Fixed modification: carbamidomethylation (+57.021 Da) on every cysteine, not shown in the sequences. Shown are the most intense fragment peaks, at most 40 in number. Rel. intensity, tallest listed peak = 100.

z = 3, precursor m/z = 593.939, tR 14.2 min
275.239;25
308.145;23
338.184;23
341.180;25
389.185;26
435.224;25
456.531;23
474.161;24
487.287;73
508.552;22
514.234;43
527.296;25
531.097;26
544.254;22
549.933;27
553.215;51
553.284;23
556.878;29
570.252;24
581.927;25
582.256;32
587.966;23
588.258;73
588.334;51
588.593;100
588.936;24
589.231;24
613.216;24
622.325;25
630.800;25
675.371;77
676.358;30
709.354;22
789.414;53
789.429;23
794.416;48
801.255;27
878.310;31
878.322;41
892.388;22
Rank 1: (pyro)-QKHEY(ph)ELNSTPDKK
Conf.: fairly confident
Modified residues: cyclisation to pyroglutamate on the N-terminus and phosphorylation on Y5 | Formula: C74H115N20O29P | Share of listed intensity explained: 41% | Taxon: Homo sapiens | Precursor neutral mass: 1778.795 Da
Explained peaks: 588.59: precursor-NH3^3+ M+1 | 675.37: y6 | 487.29: y4 | 588.26: precursor-NH3^3+ | 789.41: y7 | 553.22: b8^2+ | 588.33: y5 | 878.31: b6 | 341.18: internal-PDK | 338.18: y6^2+

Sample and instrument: The sample material stems from Homo sapiens. Proteolysis: trypsin.